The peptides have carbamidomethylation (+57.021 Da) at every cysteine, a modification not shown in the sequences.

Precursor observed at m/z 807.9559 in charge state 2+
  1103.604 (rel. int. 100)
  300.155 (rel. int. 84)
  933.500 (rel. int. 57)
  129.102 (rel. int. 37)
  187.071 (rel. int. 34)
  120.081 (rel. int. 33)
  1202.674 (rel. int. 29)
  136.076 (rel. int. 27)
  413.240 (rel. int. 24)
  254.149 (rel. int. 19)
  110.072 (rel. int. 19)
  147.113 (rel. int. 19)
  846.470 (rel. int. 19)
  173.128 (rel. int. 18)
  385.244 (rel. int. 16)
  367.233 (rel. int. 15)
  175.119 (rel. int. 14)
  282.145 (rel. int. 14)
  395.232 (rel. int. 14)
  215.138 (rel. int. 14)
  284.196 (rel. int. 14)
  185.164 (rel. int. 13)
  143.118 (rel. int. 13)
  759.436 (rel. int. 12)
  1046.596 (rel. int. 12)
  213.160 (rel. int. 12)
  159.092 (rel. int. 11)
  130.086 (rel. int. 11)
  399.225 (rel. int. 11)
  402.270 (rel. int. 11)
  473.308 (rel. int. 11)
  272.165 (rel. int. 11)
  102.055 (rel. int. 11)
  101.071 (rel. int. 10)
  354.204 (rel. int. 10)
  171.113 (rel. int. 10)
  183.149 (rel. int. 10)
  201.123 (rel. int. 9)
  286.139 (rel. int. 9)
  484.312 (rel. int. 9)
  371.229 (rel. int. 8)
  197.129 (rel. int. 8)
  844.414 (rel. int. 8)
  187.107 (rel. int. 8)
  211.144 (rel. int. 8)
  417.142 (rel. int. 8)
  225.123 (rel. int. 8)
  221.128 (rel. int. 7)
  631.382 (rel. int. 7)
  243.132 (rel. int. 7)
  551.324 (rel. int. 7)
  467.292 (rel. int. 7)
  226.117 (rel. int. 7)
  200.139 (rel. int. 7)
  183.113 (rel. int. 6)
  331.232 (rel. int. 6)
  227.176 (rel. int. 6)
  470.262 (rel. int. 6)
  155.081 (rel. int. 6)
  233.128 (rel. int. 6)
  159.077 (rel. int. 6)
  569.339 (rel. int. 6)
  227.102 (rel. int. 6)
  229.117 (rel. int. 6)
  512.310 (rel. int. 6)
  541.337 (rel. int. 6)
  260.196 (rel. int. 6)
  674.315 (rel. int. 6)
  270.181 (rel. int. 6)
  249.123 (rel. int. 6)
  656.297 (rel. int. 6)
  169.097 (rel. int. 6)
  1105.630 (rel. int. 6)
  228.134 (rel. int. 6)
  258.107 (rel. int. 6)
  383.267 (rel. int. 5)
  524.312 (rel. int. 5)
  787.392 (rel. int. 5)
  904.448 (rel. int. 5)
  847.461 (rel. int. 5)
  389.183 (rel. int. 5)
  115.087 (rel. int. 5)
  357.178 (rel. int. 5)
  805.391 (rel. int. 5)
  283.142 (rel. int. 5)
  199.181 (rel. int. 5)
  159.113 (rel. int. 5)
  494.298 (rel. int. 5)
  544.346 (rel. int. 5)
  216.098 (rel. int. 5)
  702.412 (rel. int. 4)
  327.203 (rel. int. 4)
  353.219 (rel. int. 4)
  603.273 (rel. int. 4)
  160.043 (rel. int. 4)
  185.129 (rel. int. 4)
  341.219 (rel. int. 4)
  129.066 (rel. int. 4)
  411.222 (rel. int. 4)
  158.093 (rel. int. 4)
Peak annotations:
ion	m/z
y1+	147.11
y2+	260.20
y3+	331.23
y4+	402.27
y5+	473.31
y6+	544.35
y7+	631.38
y8+	702.41
y9+	759.44
y10+	846.47
y11+	933.50
y13+	1103.60
y14+	1202.67
b2+	187.07
b3+	300.16
b4+	413.24
b5+	512.31
y1-H2O+	129.10
y1-NH3+	130.09
y4-NH3+	385.24
b3-H2O+	282.15
b4-H2O+	395.23
b5-H2O+	494.30
b6-H2O+	551.32
a1+	102.06
a2+	159.08
a5+	484.31
int. GA-CO	101.07
int. GA	129.07
int. GL-CO	143.12
int. GL	171.11
int. IS-CO	173.13
int. IS-H2O	183.11
int. AI	185.13
int. LV-CO	185.16
int. LL-CO	199.18
int. IS	201.12
int. LV	213.16
int. SGA	216.10
int. LL	227.18
int. LVG	270.18
int. GLL	284.20
int. AAAI	327.20
int. GLLV	383.27
Sequence: EGLLVGISSGASAAAAIK
Probability: 0.99
Explained intensity: 60% | Bond coverage: 15 of 17 | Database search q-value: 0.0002 | Neutral mass: 1613.897 Da | Stretches of unproven order: E1-G2, G6-I7

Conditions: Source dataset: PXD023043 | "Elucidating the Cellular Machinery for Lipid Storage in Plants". Taxonomy: Nicotiana benthamiana. Sample details: material: leaf GFP affinity capture eluate; extract: GFP-Trap pull-down, in-gel trypsin digest. enzyme=trypsin. MS/MS acquired on Q Exactive.